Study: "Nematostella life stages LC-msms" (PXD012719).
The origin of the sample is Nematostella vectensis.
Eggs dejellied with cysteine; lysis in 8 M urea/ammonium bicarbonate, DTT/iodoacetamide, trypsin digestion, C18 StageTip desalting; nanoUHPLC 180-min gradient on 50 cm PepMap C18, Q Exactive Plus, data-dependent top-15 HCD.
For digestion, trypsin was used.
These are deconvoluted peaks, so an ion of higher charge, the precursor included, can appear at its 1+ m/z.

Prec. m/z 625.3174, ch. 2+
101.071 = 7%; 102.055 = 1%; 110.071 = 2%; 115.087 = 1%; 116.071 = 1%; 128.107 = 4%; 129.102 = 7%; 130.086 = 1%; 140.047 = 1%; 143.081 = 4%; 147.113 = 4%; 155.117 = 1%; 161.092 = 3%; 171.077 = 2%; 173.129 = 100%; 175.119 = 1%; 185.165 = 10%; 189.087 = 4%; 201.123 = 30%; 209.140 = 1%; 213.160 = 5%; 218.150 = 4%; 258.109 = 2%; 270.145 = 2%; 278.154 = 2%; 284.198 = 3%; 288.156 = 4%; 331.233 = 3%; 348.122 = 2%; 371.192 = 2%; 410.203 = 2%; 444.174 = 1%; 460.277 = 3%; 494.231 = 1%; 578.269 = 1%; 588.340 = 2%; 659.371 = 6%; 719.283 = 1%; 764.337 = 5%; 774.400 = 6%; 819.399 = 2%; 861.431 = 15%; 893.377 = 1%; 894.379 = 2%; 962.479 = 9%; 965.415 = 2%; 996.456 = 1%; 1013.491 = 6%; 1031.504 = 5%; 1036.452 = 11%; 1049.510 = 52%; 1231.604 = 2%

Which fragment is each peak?
147.113	y1 +K
218.150	y2 +A
331.233	y3 +L
460.277	y4 +E
588.340	y5 +Q
659.371	y6 +A
774.400	y7 +D
861.431	y8 +S
962.479	y9 +T
1049.510	y10 +S
201.123	b2 +TV
288.156	b3 +S
129.102	y1-H2O
130.086	y1-NH3
1031.504	y10-H2O
270.145	b3-H2O
371.192	b4-H2O
173.129	a2
161.092	int(ST-CO)
171.077	int(ST-H2O)
189.087	int(ST)
258.109	int(QE)
444.174	int(DAQE)
101.071	immonium Q
102.055	immonium E

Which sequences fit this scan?
TVSTSDAQELAK
How sure: firm, 99%

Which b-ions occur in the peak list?
b2 and b3.